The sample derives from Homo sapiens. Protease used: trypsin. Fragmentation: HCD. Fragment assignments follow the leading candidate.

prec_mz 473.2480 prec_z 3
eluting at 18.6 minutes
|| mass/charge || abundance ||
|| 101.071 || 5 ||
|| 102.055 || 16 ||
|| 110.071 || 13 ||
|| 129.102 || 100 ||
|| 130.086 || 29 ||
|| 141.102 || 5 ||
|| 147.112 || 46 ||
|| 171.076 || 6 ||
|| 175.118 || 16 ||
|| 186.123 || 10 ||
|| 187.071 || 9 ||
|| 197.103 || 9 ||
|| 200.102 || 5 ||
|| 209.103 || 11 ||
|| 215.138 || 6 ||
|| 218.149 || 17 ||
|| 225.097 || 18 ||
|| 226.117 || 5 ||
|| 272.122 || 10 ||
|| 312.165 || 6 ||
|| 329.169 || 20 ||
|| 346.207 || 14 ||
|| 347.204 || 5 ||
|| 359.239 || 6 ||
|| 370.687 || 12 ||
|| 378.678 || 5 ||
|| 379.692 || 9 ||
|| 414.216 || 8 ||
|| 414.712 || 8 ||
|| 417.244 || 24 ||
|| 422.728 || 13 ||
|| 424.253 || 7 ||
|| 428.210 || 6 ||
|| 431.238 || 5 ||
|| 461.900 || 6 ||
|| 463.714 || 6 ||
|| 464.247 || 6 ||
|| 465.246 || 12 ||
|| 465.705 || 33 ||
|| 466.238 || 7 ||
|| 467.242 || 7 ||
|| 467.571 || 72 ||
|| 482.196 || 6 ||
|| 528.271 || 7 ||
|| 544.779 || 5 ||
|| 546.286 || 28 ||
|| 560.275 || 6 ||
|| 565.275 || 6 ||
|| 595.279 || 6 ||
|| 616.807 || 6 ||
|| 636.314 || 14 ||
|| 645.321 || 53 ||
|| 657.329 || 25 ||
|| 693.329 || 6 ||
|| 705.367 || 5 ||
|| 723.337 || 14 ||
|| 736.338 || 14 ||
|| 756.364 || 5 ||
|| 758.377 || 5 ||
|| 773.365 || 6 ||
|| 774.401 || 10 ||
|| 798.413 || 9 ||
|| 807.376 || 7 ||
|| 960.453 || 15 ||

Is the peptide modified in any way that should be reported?
The answer is no.

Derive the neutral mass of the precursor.
Mass (neutral) 1416.722 Da, computed as (m/z − 1.00728) × 3.

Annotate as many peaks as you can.
y1 +K at 147.112; y2 +A at 218.149; y4 +GA at 346.207; y5 +A at 417.244; y6 +E at 546.286; y8 +EV at 774.401; y10 +GE at 960.453; y11²⁺ +K at 544.779; y13²⁺ +SG at 616.807; y14²⁺ +G at 645.321; b2 +KG at 186.123; b12²⁺ at 565.275; b14²⁺ +AA at 636.314; y1-H2O at 129.102; y1-NH3 at 130.086; y6-H2O at 528.271; b4-H2O at 312.165; b8-NH3²⁺ at 378.678; b9-NH3²⁺ at 428.210; p-H2O³⁺ at 467.242; p-NH3³⁺ at 467.571; GE internal at 187.071; AGA internal at 200.102; imm. E at 102.055

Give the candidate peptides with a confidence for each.
KGSGKGEEVEAGAAK
Match probability: 0.99

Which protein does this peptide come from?
Inositol 1,4,5-trisphosphate-gated calcium channel ITPR3 (ITPR3, Q14573), residues 1131 to 1145.

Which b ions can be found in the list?
b2, b12 and b14.

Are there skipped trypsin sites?
2: after K1 and K5.